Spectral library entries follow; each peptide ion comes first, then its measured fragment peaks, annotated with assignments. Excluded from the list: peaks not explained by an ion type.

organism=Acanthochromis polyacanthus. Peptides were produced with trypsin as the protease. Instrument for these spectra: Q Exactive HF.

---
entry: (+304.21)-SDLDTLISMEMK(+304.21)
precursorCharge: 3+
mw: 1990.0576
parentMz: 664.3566
mz: [102.06, 104.05, 305.21, 348.12, 392.24, 451.32, 507.27, 582.36, 620.35, 693.39, 711.40, 735.38, 818.42, 836.43, 842.44, 921.51, 929.47, 931.50, 949.51, 1062.59, 1131.62]
i: [5, 15, 27, 4, 6, 100, 17, 23, 7, 5, 13, 21, 23, 30, 6, 4, 14, 11, 23, 5, 7]
ion: ["imm E", "imm M", "tag ion", "internal SME", "b(1)", "y(1)", "b(2)", "y(2)", "b(3)", "y(3)-H2O", "y(3)", "b(4)", "b(5)-H2O", "b(5)", "y(4)", "a(6)", "y(5)", "b(6)-H2O", "b(6)", "b(7)", "b(8)-H2O"]
Certainty: 0.99

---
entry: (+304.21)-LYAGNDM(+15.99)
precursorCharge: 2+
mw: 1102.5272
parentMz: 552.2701
mz: [136.08, 166.05, 217.08, 263.07, 281.08, 287.10, 305.21, 358.14, 390.30, 418.29, 581.36, 652.40, 823.47, 938.49]
i: [52, 70, 21, 12, 38, 5, 42, 7, 15, 100, 55, 19, 6, 5]
ion: ["imm Y", "y(1)", "y(2)-CH4SO", "y(2)-H2O", "y(2)", "internal GND", "tag ion", "internal AGND", "a(1)", "b(1)", "b(2)", "b(3)", "b(5)", "b(6)"]
Certainty: 0.99

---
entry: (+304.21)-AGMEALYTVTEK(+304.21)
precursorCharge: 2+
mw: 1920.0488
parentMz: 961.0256
mz: [136.08, 305.21, 348.25, 376.25, 433.27, 451.32, 536.32, 564.31, 580.36, 681.41, 693.35, 764.39, 780.48, 849.48, 877.47, 881.52, 1040.54, 1044.59, 1123.58, 1141.59, 1157.66, 1222.64, 1228.71, 1240.66, 1470.78, 1545.81]
i: [13, 45, 9, 87, 52, 100, 14, 32, 22, 35, 45, 57, 14, 10, 58, 19, 32, 18, 19, 14, 10, 12, 10, 10, 8, 9]
ion: ["imm Y", "tag ion", "a(1)", "b(1)", "b(2)", "y(1)", "a(3)", "b(3)", "y(2)", "y(3)", "b(4)", "b(5)", "y(4)", "a(6)", "b(6)", "y(5)", "b(7)", "y(6)", "b(8)-H2O", "b(8)", "y(7)", "b(9)-H2O", "y(8)", "b(9)", "y(10)-H2O", "y(11)"]
Certainty: 0.99

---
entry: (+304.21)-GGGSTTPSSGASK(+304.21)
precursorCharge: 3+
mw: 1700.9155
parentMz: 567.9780
mz: [305.21, 362.23, 419.25, 451.32, 476.28, 538.35, 545.29, 563.31, 609.39, 646.35, 664.36, 666.41, 737.41, 747.39, 753.44, 765.40, 840.46, 937.53]
i: [42, 19, 34, 66, 32, 100, 16, 33, 24, 54, 44, 41, 17, 54, 42, 91, 28, 25]
ion: ["tag ion", "b(1)", "b(2)", "y(1)", "b(3)", "y(2)", "b(4)-H2O", "b(4)", "y(3)", "b(5)-H2O", "b(5)", "y(4)", "a(6)", "b(6)-H2O", "y(5)", "b(6)", "y(6)", "y(7)"]
Certainty: 0.99

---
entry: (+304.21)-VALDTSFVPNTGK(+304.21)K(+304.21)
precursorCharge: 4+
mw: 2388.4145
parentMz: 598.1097
mz: [300.16, 305.21, 313.15, 376.29, 404.28, 447.32, 451.31, 475.32, 588.40, 626.89, 703.43, 786.46, 802.47, 804.47, 873.50, 891.51, 1010.57, 1020.57, 1038.58]
i: [15, 29, 11, 11, 100, 5, 51, 84, 44, 26, 55, 15, 5, 16, 75, 41, 12, 24, 21]
ion: ["internal ALD", "tag ion", "internal PNT", "a(1)", "b(1)", "a(2)", "y(1)", "b(2)", "b(3)", "y(6)++", "b(4)", "b(5)-H2O", "internal PNTGK(+304.21)", "b(5)", "b(6)-H2O", "b(6)", "a(7)", "b(7)-H2O", "b(7)"]
Certainty: 0.98